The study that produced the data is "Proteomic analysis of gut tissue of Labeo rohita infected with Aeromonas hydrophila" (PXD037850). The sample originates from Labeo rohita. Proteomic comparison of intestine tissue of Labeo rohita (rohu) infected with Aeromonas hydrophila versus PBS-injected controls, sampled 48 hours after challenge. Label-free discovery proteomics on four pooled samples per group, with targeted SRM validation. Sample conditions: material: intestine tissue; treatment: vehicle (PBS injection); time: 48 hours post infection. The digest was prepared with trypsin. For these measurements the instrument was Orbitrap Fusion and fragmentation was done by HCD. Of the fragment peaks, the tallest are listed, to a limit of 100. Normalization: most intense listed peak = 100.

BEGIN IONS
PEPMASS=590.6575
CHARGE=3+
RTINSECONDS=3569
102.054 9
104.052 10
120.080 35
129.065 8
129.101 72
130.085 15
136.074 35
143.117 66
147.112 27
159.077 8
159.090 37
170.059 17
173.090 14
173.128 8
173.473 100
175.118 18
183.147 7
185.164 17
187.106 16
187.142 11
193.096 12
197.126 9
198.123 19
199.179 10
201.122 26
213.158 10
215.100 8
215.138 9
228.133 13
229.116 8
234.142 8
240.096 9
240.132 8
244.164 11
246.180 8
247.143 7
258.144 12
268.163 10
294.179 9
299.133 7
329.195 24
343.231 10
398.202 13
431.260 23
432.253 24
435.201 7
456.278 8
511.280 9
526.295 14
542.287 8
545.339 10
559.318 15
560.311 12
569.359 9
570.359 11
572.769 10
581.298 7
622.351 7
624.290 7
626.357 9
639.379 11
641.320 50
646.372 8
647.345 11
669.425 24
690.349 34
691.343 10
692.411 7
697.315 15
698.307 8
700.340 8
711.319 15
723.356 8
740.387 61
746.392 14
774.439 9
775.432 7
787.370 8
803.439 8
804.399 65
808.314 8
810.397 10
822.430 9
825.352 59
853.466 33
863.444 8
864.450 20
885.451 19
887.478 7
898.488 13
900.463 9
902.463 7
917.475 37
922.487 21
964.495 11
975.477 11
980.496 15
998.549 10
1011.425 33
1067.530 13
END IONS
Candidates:
1. DVKPSNVLINMQGQVK (0.99)
Modified residues: none; Molecular formula: C76H132N22O24S; Theoretical neutral mass: 1768.9506 Da; Precursor neutral mass: 1768.951 Da; Order not shown by the fragments: D1-V2, K3-S5, G13-Q14
Fragment matches: 104.05 (imm(M)); 129.10 (y1-H2O); 130.09 (y1-NH3); 147.11 (y1); 187.11 (a2); 215.10 (b2); 246.18 (y2); 299.13 (internal-PSN); 398.20 (internal-PSNV); 431.26 (y4); 511.28 (internal-PSNVL); 542.29 (y5-NH3); 559.32 (y5); 622.35 (y11++); 624.29 (b6-NH3); 641.32 (b6); 690.35 (y6); 723.36 (b7-NH3); 740.39 (b7); 787.37 (y7-NH3); 804.40 (y7); 853.47 (b8); 900.46 (y8-NH3); 917.48 (y8)
Likely interfering peptide: ISGLIYEETR, 2+, precursor 590.81. Ions: 175.12 (y1); 201.12 (b2); 258.14 (b3); 697.32 (y5); 810.40 (y6); 980.50 (y8); 1067.53 (y9)